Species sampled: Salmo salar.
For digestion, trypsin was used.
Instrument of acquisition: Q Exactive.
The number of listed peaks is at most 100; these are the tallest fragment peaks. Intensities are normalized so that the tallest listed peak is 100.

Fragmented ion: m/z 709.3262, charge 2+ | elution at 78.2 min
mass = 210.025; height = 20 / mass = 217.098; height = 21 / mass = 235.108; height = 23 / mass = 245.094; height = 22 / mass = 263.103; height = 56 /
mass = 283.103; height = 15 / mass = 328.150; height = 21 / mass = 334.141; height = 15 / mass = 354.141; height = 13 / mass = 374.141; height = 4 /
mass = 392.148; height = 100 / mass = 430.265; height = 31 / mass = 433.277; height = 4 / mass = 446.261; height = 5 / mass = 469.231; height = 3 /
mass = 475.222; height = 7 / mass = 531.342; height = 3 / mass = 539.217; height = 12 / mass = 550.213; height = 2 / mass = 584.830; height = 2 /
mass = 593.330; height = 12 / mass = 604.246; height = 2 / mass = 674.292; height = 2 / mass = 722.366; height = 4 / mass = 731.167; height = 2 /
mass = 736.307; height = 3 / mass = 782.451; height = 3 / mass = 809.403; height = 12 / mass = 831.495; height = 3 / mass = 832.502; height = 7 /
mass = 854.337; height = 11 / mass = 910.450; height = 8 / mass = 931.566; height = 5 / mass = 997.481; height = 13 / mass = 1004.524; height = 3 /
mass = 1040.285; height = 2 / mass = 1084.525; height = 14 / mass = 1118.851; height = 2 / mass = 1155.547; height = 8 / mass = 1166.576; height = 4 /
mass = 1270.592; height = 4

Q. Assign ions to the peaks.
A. 446.261: y4; 593.330: y5; 722.366: y6; 809.403: y7; 910.450: y8; 997.481: y9; 1084.525: y10; 1155.547: y11; 1270.592: y12; 263.103: b2; 334.141: b3; 245.094: b2-H2O; 235.108: a2; 392.148: int. EFD

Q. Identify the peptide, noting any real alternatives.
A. FDASSTSEFDALK
Conf.: near certain

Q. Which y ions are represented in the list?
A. y4, y5, y6, y7, y8, y9, y10, y11 and y12.

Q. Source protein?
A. Apolipoprotein B-100 (LOC106571178, A0A1S3M854), residues 2830 to 2842.

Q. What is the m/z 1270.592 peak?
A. m/z 1270.592 is y12: the last 12 residues (DASSTSEFDALK), charge 1+.

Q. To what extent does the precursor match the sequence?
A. Calculation gives m/z 709.3277, hence an error of -2.1 ppm.